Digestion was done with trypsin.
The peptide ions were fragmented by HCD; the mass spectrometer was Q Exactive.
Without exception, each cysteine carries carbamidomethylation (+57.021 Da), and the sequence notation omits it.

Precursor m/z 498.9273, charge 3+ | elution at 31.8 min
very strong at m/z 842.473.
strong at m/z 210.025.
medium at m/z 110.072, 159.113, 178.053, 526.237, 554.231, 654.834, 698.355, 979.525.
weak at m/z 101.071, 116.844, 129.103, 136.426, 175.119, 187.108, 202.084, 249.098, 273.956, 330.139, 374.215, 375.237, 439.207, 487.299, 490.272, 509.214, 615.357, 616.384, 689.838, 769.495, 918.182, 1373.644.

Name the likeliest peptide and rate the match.
VSSNQHPELQSLR
Estimated confidence: 0.99

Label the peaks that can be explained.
[(175.119, "y1"), (375.237, "y3"), (616.384, "y5"), (842.473, "y7"), (979.525, "y8"), (490.272, "y8^2"), (654.834, "y11^2"), (698.355, "y12^2"), (187.108, "b2"), (689.838, "y12-NH3^2"), (159.113, "a2"), (202.084, "int(SN)"), (330.139, "int(SNQ)"), (101.071, "imm. Q"), (110.072, "imm. H")]

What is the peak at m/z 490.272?
The m/z 490.272 peak is y8^2, meaning the last 8 residues (HPELQSLR), charge 2+.

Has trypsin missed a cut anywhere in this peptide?
Zero missed sites.

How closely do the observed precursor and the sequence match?
theoretical_mz=498.9268; error=+0.9 ppm.

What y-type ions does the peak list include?
y1, y3, y5, y7, y8, y11 and y12.